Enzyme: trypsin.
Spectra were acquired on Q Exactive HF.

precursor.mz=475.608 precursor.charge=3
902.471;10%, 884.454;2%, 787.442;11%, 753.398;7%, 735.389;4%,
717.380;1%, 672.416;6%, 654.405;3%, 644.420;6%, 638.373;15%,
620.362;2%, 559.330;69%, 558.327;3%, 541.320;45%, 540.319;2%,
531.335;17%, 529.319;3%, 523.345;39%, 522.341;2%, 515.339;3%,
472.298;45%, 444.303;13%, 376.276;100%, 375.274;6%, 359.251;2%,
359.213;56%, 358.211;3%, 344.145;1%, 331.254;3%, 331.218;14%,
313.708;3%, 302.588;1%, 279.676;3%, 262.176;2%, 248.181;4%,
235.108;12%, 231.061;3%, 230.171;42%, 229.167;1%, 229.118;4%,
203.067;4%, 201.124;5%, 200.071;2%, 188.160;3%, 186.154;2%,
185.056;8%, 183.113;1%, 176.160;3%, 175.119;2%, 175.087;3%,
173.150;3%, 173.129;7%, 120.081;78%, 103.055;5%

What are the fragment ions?
* 376.276 = y(1)
* 523.345 = y(2)
* 262.176 = y(2)^2
* 638.373 = y(3)
* 753.398 = y(4)
* 359.213 = b(1)
* 472.298 = b(2)
* 559.330 = b(3)
* 672.416 = b(4)
* 787.442 = b(5)
* 902.471 = b(6)
* 359.251 = y(1)-17
* 620.362 = y(3)-18
* 735.389 = y(4)-18
* 541.320 = b(3)-18
* 654.405 = b(4)-18
* 884.454 = b(6)-18
* 331.218 = a(1)
* 444.303 = a(2)
* 531.335 = a(3)
* 644.420 = a(4)
* 173.129 = int LS-28
* 183.113 = int LS-18
* 201.124 = int LS
* 203.067 = int DD-28
* 229.118 = int LD
* 231.061 = int DD
* 344.145 = int LDD
* 120.081 = imm(F)
* 230.171 = intact tag

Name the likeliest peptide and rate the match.
[+229.1629]-ELSLDDFK[+229.1629]
Match confidence: firm